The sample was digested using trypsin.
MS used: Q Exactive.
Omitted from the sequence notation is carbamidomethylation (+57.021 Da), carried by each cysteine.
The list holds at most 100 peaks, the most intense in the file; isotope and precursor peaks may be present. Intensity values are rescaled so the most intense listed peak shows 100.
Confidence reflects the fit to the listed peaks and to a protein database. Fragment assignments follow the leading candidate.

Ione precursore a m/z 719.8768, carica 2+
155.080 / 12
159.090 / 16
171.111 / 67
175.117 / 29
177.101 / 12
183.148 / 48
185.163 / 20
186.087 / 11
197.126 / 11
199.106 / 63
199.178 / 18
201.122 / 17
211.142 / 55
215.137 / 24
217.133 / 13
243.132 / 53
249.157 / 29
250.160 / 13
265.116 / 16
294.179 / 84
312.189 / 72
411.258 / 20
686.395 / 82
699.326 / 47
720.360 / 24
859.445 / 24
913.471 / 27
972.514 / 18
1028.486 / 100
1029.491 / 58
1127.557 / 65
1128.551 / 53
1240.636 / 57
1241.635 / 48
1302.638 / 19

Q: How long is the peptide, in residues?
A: Its length is 12 residues.

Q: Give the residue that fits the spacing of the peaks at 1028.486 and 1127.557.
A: The observed gap, 99.071, agrees with the residue mass of valine (V), 99.068.

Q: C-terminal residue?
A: Lysine (K)

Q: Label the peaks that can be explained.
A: [(1028.486, "y8"), (294.179, "y2"), (312.189, "b3"), (171.111, "a2"), (1127.557, "y9"), (199.106, "b2"), (1029.491, "y8 M+1"), (1240.636, "y10"), (211.142, "int PL"), (1128.551, "y9 M+1"), (183.148, "int PL-28"), (1241.635, "y10 M+1"), (699.326, "y5"), (913.471, "y7"), (215.137, "int TL"), (411.258, "b4"), (197.126, "int TL-18")]

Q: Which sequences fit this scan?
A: {"TPLVDTLFEEFK": "very strong, 99%"}